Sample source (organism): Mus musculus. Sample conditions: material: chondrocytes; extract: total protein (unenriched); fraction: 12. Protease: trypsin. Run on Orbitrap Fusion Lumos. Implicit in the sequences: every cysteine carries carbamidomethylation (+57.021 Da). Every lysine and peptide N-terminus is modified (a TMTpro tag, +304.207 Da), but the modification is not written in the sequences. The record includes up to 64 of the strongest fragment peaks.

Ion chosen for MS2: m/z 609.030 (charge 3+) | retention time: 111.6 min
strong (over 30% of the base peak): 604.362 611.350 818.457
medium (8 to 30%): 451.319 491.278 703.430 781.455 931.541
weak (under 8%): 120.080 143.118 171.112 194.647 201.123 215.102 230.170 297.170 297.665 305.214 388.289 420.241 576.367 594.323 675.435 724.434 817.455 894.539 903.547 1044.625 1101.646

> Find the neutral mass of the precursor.
1824.068 Da; that is (m/z − 1.00728) times 3.

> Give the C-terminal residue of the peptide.
Lysine, i.e. K.

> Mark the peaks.
143.118  int. IG-CO
171.112  int. IG
215.102  int. VD
297.665  y2-NH3++
305.214  intact tag
420.241  b1
451.319  y1
491.278  b2
576.367  a3
594.323  y2-NH3
604.362  b3
611.350  y2
675.435  a4
703.430  b4
724.434  y3
781.455  y4
818.457  b5
894.539  y5
903.547  a6
931.541  b6
1044.625  b7
1101.646  b8

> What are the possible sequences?
DALVDIIGICK
Reliability: firm, 99%
Next best: none in contention

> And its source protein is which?
Replication protein A 70 kDa DNA-binding subunit (Rpa1, Q8VEE4), residues 323 to 333.

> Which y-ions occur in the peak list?
y1, y2, y3, y4 and y5.

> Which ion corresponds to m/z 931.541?
m/z 931.541 represents b6, namely the first 6 residues (DALVDI), charge 1+.

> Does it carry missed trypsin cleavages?
No, none.